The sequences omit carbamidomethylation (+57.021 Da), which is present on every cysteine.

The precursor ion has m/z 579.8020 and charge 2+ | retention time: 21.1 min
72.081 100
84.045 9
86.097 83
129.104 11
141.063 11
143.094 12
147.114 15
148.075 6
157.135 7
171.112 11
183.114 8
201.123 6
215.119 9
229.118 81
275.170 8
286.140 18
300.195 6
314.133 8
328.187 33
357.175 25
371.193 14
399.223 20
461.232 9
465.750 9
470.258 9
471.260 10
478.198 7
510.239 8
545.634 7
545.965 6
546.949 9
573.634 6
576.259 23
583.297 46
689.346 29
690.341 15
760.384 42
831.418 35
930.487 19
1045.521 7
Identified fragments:
72.08  imm. V
84.05  imm. Q-NH3
86.10  imm. L/I
129.10  y1-H2O
147.11  y1
171.11  VA internal
201.12  a2
229.12  b2
275.17  y2
286.14  DVA internal
300.20  a3
328.19  b3
357.18  DVAA internal
371.19  AALD internal
399.22  b4
461.23  y4
465.75  y9^2+
470.26  b5
576.26  y5
689.35  y6
760.38  y7
831.42  y8
930.49  y9
1045.52  y10
Putative peptide: LDVAALDDAQK, 99%
Monoisotopic mass: 1157.5928 Da | Intensity explained: 78% | Bond coverage: 9 of 10 | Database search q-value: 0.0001 | Taxon: Pseudomonas taiwanensis | Observed mass: 1157.589 Da | Order not fixed by the main ion series: D8-A9

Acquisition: Source species: Pseudomonas taiwanensis. The digesting enzyme was trypsin. Measurements were performed with 6550 iFunnel Q-TOF LC/MS as the instrument.